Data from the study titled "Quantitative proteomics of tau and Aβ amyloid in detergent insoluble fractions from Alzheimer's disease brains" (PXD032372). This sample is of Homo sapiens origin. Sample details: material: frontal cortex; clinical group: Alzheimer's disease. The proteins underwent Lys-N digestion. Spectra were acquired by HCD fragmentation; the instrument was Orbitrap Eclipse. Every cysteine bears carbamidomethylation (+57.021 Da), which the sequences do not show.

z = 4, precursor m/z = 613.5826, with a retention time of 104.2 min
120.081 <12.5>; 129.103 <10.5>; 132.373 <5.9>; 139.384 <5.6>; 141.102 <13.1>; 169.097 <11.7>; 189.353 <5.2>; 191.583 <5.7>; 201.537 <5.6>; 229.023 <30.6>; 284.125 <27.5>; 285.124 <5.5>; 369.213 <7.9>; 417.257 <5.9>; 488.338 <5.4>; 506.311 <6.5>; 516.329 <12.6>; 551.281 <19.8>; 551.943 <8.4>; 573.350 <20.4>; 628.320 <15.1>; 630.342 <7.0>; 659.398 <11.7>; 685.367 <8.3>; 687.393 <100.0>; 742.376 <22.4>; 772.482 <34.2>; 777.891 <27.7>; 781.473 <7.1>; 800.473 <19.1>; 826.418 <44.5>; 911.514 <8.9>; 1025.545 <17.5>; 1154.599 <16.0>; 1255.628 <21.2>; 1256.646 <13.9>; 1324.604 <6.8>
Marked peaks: 506.311 = y4, 781.473 = y6 +FK, 1025.545 = y8 +DE, 1154.599 = y9 +E, 1255.628 = y10 +T, 628.320 = y10++, 742.376 = y12++ +DI, 777.891 = y13++ +A, 826.418 = y14++ +P, 551.281 = y14+++, 417.257 = b3 +RLF, 516.329 = b4 +V, 573.350 = b5 +G, 687.393 = b6 +N, 800.473 = b7 +L, 488.338 = a4, 659.398 = a6, 772.482 = a7, 141.102 = int PA-CO, 169.097 = int PA, 284.125 = int PAD, 120.081 = F immonium
Candidate sequences:
1. RLFVGNLPADITEDEFKRLFA, 99%
Modifications: none
Chemical formula: C113H175N29O32
Calculated mass: 2450.2958 Da
Source protein: Splicing factor, proline- and glutamine-rich (SFPQ, P23246)
Location: 298-318
Species: Homo sapiens
Specificity: one end was not made by the enzyme